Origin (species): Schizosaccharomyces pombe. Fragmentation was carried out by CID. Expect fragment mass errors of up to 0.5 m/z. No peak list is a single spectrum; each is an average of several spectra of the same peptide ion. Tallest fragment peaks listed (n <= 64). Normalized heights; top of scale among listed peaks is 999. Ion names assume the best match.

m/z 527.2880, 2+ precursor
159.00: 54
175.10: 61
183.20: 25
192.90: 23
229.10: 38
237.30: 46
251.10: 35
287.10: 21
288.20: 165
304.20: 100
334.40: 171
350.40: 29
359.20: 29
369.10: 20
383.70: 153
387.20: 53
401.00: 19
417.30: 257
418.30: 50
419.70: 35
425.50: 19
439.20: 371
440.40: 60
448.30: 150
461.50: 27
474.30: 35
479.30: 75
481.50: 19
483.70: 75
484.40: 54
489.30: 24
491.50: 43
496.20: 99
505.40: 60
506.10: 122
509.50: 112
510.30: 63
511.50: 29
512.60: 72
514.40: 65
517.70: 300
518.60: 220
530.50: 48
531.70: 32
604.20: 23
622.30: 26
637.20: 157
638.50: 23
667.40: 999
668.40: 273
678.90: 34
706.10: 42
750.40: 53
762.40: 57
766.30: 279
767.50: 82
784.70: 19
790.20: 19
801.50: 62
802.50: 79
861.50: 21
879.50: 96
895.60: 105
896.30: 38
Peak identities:
175.10 y1 +R
304.20 y2 +E
417.30 y3 +I
530.50 y4 +L
667.40 y5 +H
334.40 y5++
383.70 y6++ +V
895.60 y7 +E
448.30 y7++
288.20 b3 +SAE
387.20 b4 +V
750.40 b7 +HLI
879.50 b8 +E
439.20 y7-H2O++
861.50 b8-H2O
359.20 a4
418.30 y3 iso1
668.40 y5 iso1
Best candidate: SAEVHLIER
How sure: 99%
Modified residues: none | Formula: C45H76N14O15 | Monoisotopic mass: 1052.5615 Da | Protein match: Riboflavin kinase (fmn1, O74866) | Taxon: Schizosaccharomyces pombe | Order not shown by the fragments: S1-A2